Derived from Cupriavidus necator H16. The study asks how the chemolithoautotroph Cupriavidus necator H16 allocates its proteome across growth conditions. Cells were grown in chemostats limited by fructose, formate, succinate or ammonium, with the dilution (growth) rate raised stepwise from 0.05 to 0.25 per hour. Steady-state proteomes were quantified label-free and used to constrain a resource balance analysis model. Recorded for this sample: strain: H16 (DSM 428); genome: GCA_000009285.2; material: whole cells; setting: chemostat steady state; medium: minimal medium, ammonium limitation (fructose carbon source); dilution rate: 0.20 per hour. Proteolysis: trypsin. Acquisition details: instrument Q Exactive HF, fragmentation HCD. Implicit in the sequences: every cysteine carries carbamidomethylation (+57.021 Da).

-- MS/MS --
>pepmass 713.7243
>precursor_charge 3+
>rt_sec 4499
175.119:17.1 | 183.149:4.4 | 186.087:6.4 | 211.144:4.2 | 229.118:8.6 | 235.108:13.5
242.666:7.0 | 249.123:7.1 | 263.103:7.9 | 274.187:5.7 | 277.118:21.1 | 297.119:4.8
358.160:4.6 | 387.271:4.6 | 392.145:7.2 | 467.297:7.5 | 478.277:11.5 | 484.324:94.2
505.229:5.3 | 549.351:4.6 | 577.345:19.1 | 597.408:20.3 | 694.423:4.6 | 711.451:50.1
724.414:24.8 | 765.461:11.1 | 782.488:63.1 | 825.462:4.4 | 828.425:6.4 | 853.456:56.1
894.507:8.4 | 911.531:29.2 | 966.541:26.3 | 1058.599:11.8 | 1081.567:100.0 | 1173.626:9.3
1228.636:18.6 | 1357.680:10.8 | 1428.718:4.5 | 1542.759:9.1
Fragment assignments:
m/z 175.12: y1 +R
m/z 274.19: y2 +V
m/z 387.27: y3 +I
m/z 484.32: y4 +P
m/z 242.67: y4^2
m/z 597.41: y5 +L
m/z 711.45: y6 +N
m/z 782.49: y7 +A
m/z 911.53: y8 +E
m/z 1058.60: y9 +F
m/z 1173.63: y10 +D
m/z 478.28: b4
m/z 577.35: b5 +V
m/z 724.41: b6 +F
m/z 853.46: b7 +E
m/z 966.54: b8 +L
m/z 1081.57: b9 +D
m/z 1228.64: b10 +F
m/z 1357.68: b11 +E
m/z 1428.72: b12 +A
m/z 1542.76: b13 +N
m/z 828.43: b14^2 +L
m/z 467.30: y4-NH3
m/z 694.42: y6-NH3
m/z 765.46: y7-NH3
m/z 894.51: y8-NH3
m/z 549.35: a5
m/z 825.46: a7
m/z 183.15: internal PL-CO
m/z 186.09: internal AN
m/z 211.14: internal PL
m/z 229.12: internal LD
m/z 235.11: internal DF-CO
m/z 249.12: internal FE-CO
m/z 263.10: internal DF
m/z 277.12: internal FE
m/z 358.16: internal ELD
m/z 392.15: internal DFE
m/z 505.23: internal FELD
Candidate peptides:
1) [Gln->pyro-Glu]-QPLRVFELDFEANLPIVR, secure
Modified residues: cyclisation to pyroglutamate on the N-terminus
Chemical formula: C100H155N25O27
Calculated mass: 2138.1524 Da
Error: -0.6 ppm
Bond coverage: 14 of 17
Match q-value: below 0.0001